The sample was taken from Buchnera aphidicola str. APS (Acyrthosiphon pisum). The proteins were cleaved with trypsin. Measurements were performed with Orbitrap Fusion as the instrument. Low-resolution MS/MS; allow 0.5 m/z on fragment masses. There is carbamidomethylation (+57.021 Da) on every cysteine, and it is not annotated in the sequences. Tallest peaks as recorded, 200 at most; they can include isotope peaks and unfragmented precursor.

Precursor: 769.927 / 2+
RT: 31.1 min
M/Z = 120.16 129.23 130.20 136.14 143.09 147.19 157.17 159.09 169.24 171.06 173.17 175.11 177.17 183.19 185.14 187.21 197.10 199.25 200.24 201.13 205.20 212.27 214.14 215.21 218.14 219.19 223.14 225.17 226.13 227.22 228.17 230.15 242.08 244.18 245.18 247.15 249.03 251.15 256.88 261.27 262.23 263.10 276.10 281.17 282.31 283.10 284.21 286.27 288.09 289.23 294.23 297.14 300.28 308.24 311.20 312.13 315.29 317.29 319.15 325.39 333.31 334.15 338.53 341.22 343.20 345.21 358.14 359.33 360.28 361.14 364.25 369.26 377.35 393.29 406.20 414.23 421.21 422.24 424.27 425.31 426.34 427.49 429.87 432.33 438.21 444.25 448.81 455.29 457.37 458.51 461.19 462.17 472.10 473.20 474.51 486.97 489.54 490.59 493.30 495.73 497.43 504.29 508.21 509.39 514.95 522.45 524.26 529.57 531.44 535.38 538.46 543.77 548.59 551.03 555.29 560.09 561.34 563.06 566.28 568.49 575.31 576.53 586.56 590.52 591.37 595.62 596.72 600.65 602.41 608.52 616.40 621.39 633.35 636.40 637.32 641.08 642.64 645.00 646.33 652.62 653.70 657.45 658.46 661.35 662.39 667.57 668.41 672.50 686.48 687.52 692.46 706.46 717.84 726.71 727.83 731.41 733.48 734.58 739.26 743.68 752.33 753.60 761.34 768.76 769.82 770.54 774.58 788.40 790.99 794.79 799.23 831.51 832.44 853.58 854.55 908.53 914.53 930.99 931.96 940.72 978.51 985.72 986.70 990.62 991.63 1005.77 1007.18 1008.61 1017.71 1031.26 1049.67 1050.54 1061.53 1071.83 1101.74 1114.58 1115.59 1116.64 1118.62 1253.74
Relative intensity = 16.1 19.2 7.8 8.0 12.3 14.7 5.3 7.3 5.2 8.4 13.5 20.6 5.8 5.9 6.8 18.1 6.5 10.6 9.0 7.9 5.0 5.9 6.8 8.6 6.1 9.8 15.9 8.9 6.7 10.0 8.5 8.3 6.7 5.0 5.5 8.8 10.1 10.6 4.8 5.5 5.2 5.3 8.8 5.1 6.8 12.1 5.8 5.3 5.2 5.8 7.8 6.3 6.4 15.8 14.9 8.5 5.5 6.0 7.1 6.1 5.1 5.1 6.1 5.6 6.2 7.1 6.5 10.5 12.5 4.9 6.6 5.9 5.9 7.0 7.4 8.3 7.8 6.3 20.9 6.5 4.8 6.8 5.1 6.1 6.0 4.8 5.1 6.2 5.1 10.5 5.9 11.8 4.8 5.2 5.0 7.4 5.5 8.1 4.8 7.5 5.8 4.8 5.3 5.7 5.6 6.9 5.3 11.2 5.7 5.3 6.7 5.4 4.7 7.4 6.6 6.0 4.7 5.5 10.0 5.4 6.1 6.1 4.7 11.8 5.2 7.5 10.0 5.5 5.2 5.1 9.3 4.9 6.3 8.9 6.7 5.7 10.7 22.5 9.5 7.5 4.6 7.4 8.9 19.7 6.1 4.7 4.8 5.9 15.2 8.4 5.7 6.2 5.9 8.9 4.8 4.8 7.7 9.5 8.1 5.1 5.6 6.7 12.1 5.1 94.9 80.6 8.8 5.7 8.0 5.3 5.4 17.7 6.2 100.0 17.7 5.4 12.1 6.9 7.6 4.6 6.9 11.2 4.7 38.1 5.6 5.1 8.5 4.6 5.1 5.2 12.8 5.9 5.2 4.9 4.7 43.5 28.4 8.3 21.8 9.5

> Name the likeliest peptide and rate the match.
SYGIQHPNLGIALR - near certain

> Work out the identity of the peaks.
- y1, 175.11
- y3, 359.33
- y5, 529.57
- y6, 642.64
- y8, 853.58
- y9, 990.62
- y10, 1118.62
- y11++, 616.40
- y12++, 645.00
- y13++, 726.71
- b2, 251.15
- b3, 308.24
- b4, 421.21
- b6, 686.48
- b6-H2O, 668.41
- b10-H2O, 1049.67
- a2, 223.14
- a4, 393.29
- a6, 658.46
- Y immonium, 136.14
- b6 iso1, 687.52
- y8 iso1, 854.55
- y9 iso1, 991.63

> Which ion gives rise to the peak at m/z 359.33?
Ion: y3. m/z: 359.33. Corresponds to the last 3 residues (ALR), charge 1+.